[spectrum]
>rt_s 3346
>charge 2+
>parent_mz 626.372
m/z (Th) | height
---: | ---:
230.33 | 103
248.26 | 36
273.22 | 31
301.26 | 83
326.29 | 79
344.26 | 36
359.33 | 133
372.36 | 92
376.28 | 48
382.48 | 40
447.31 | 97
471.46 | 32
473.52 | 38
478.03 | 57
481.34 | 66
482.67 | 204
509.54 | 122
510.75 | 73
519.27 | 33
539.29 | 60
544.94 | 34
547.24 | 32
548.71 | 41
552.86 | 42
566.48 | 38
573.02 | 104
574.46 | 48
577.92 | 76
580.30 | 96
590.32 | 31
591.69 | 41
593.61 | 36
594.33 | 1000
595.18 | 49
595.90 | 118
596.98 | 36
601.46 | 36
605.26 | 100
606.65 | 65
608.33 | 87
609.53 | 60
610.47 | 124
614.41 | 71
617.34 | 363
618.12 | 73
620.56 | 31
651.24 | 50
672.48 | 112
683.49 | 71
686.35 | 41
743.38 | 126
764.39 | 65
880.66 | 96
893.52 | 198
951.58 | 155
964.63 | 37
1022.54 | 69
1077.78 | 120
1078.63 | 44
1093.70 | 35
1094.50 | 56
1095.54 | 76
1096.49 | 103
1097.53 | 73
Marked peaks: [(359.33, "y3"), (601.46, "y5"), (672.48, "y6"), (743.38, "y7"), (880.66, "y8"), (951.58, "y9"), (301.26, "b1"), (372.36, "b2"), (509.54, "b3"), (580.30, "b4"), (764.39, "b6"), (893.52, "b7"), (447.31, "b7++"), (964.63, "b8"), (1077.78, "b9"), (273.22, "a1"), (344.26, "a2"), (481.34, "a3"), (617.34, "parent-H2O++"), (1078.63, "b9 iso1")]
Best candidate: [TMT6plex]-AAHAALEALR
Conf.: 0.99
Elemental formula: C52[13C]4H95N16[15N]O15
Explained intensity: 36%
Bond coverage: 9 of 9
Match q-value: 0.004
Protein: ATP-dependent rRNA helicase RRP3 (PAPYR_2533, A0ABQ8URX5)
Protein positions: 2305-2314
Taxon: Paratrimastix pyriformis
Neutral mass: 1250.729 Da

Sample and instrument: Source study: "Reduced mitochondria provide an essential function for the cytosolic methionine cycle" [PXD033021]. Organism(s): Paratrimastix pyriformis. The sample: material: cells; tmt channels: differential centrifugation subcellular fractions (LOPIT). Enzymatic digestion was performed using trypsin. Note that the data were acquired on Orbitrap Fusion with CID fragmentation. MS2 resolution: low (0.5 m/z tolerance).